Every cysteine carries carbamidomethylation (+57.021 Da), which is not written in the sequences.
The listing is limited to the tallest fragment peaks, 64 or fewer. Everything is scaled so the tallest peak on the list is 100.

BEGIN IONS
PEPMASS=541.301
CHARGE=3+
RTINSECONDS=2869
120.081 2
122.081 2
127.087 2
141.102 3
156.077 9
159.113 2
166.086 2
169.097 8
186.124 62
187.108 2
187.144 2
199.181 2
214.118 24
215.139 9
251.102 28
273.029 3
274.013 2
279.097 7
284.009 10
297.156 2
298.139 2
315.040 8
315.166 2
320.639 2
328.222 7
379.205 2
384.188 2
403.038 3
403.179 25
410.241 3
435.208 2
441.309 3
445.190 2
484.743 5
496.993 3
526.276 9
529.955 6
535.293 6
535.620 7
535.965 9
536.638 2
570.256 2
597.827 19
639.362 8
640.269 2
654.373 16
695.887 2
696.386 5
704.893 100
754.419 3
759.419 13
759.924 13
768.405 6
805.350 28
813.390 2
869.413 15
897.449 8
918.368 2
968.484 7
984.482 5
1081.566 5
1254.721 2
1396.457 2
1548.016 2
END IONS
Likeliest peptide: NVTLILVGNKADLDH
Assignment confidence: near certain, 99%
PTMs: none
Formula: C71H120N20O23
Matched intensity: 58%
Species: Homo sapiens
Observed mass: 1620.881 Da
Residues whose order the peaks leave open: G8-K10, A11-D12, L13-D14
Peaks accounted for: 156.077 y1 | 384.188 y3 | 570.256 y5 | 869.413 y8 | 435.208 y8(2+) | 968.484 y9 | 484.743 y9(2+) | 1081.566 y10 | 597.827 y11(2+) | 654.373 y12(2+) | 704.893 y13(2+) | 754.419 y14(2+) | 214.118 b2 | 315.166 b3 | 695.887 y13-18(2+) | 696.386 y13-17(2+) | 297.156 b3-18 | 298.139 b3-17 | 410.241 b4-18 | 186.124 a2 | 535.293 p-18(3+) | 535.620 p-17(3+) | 187.144 internal TL-28 | 215.139 internal TL | 328.222 internal TLI | 441.309 internal TLIL

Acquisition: Derived from Homo sapiens. How were the ions fragmented? By HCD.